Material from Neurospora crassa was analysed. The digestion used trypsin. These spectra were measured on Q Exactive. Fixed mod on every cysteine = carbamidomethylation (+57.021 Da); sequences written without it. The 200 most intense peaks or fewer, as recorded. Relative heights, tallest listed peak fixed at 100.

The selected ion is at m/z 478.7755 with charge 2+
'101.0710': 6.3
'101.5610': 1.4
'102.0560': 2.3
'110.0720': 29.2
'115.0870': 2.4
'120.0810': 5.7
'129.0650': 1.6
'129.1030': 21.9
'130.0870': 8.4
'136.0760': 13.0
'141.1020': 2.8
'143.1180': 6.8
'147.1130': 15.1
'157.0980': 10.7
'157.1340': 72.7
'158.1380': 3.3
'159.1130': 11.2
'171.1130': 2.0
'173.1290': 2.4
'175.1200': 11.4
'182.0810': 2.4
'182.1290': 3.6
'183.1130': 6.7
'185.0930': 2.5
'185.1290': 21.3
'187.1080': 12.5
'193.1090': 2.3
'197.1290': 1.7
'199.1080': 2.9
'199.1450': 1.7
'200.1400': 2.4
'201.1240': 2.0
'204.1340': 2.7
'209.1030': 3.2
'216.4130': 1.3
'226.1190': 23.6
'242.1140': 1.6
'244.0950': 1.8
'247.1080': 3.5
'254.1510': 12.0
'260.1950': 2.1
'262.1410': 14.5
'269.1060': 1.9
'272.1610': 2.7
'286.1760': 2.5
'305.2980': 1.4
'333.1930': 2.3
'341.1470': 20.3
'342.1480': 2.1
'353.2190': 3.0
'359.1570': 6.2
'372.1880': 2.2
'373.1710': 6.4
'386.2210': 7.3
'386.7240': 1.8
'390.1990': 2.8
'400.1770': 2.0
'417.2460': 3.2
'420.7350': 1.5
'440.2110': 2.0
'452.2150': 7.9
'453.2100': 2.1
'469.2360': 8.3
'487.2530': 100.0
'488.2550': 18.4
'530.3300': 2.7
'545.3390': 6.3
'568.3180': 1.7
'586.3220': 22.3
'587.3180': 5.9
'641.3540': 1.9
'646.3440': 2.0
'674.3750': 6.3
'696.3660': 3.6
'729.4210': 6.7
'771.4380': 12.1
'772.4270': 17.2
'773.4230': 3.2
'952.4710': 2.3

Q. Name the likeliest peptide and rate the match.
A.
- ALSVVPQDK (prob. 0.99)

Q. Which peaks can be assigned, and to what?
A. 101.0710 (immonium Q), 129.1030 (y1-H2O), 130.0870 (y1-NH3), 147.1130 (y1), 157.1340 (a2), 158.1380 (a2 isotope), 159.1130 (internal SV-CO), 173.1290 (internal LS-CO), 183.1130 (internal LS-H2O), 185.1290 (b2), 187.1080 (internal SV), 197.1290 (internal VP), 199.1450 (internal VV), 201.1240 (internal LS), 226.1190 (internal PQ), 244.0950 (internal QD), 254.1510 (b3-H2O), 262.1410 (y2), 272.1610 (b3), 286.1760 (internal SVV), 341.1470 (internal PQD), 342.1480 (internal PQD isotope), 353.2190 (b4-H2O), 372.1880 (y3-H2O), 373.1710 (y3-NH3), 390.1990 (y3), 487.2530 (y4), 488.2550 (y4 isotope), 586.3220 (y5), 772.4270 (y7)